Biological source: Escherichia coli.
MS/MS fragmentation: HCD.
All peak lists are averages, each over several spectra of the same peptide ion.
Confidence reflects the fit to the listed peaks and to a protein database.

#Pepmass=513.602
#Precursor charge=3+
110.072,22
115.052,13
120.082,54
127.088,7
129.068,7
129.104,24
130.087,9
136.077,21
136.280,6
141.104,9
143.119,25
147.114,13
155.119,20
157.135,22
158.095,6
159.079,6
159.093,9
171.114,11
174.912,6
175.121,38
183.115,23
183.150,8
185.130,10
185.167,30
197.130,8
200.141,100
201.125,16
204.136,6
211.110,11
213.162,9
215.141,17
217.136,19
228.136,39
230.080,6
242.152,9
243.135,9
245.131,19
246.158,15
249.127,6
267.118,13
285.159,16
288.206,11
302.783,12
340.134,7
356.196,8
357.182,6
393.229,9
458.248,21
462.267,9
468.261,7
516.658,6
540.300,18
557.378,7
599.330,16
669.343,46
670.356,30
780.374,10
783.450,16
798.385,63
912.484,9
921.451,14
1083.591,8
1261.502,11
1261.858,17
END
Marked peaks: 175.121 is y(1), 288.206 is y(2), 462.267 is y(4), 599.330 is y(5), 670.356 is y(6), 783.450 is y(7), 912.484 is y(8), 115.052 is b(1), 228.136 is b(2), 285.159 is b(3), 158.095 is y(1)-NH3, 200.141 is a(2), 110.072 is imm. H
Ranked matches: {"[Carbamyl]-ALGLNDELAHSSIR": "99%"}
Mods: carbamylation on the N-terminus
Formula: C64H107N21O23
Intensity explained: 30%
From protein: Cysteine desulfurase IscS (iscS, P0A6B7)
Taxon: Escherichia coli